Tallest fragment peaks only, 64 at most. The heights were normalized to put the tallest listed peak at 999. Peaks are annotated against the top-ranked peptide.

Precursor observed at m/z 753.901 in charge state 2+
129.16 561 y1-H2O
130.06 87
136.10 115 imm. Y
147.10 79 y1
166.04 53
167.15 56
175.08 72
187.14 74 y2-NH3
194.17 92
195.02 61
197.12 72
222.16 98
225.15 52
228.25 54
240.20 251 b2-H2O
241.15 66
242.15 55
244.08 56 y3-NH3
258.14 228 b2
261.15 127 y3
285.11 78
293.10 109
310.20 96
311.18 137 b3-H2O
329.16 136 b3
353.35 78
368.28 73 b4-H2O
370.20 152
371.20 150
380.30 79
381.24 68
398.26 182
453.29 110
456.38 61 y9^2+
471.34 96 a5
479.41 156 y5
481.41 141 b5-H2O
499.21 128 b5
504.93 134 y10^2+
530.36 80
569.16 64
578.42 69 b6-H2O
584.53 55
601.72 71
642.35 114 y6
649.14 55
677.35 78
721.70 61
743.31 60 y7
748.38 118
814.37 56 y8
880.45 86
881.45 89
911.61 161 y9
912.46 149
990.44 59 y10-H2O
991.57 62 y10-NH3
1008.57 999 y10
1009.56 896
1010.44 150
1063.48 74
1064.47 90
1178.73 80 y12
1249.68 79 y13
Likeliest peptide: EKAGLPPATYFAGGK
Match probability: 0.99
Formula: C70H107N17O20 | Theoretical neutral mass: 1505.7878 Da | Protein's organism: Mycolicibacterium smegmatis | Measured neutral mass: 1505.787 Da | Order not fixed by the main ion series: E1-K2, G4-L5, F11-A12

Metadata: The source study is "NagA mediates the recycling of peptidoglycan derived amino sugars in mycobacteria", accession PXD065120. The sample comes from Mycolicibacterium smegmatis. Recorded for this sample: material: whole cells; medium: Middlebrook 7H9; time: mid-exponential phase (OD600 0.8); genotype: wild type. Digestion: trypsin. Measured on Orbitrap Fusion. Fragment masses are of low resolution, good to about 0.5 m/z.